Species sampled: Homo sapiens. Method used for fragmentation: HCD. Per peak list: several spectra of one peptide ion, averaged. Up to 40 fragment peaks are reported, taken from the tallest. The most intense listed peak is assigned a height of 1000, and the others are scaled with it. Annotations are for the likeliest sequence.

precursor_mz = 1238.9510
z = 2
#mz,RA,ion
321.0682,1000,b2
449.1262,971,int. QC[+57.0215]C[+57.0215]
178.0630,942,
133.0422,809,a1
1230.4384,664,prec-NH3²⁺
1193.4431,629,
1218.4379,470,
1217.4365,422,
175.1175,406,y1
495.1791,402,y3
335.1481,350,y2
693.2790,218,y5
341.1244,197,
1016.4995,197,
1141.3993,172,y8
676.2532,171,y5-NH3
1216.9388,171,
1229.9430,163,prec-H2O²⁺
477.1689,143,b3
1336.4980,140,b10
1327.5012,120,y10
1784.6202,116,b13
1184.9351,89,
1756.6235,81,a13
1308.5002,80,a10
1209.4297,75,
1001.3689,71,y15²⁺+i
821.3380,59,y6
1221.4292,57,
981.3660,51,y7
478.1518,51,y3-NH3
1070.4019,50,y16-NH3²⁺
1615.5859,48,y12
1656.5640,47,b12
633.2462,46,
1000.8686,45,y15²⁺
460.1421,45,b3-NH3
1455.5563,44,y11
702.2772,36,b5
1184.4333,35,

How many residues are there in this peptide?
Its length is 18 residues.

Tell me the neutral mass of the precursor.
It is 2475.887 Da, since (m/z − 1.00728) × 2 gives that value.

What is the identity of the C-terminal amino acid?
Arginine (R).

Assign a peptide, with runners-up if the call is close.
C[+57.0215]C[+57.0215]RPQC[+57.0215]C[+57.0215]QSVC[+57.0215]C[+57.0215]QPTC[+57.0215]C[+57.0215]R, 99%

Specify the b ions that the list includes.
b2, b3, b5, b10, b12 and b13.

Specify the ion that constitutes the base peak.
m/z 321.0682 is b2: the first 2 residues (CC), charge 1+.